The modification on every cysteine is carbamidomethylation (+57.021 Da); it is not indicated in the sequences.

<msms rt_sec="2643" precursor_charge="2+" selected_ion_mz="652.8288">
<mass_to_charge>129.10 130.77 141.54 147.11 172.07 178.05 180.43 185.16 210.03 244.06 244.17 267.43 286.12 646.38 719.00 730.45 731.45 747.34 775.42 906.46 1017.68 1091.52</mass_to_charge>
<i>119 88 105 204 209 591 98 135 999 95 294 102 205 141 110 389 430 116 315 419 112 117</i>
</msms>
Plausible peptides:
- NGNIMEGSLLEK (confidence 99%)
Mods: none | Chemical formula: C54H93N15O20S | Monoisotopic mass: 1303.6442 Da | Intensity explained: 30% | Bonds covered: 6 of 11 | Neutral mass: 1303.643 Da | Stretches of unproven order: N1-G2, G7-E11
Peak labels:
147.11 y1 +K
646.38 y6
775.42 y7 +E
906.46 y8 +M
172.07 b2 +NG
286.12 b3 +N
129.10 y1-H2O

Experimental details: The enzyme used for digestion was trypsin. How were the spectra acquired? On Q Exactive, using HCD.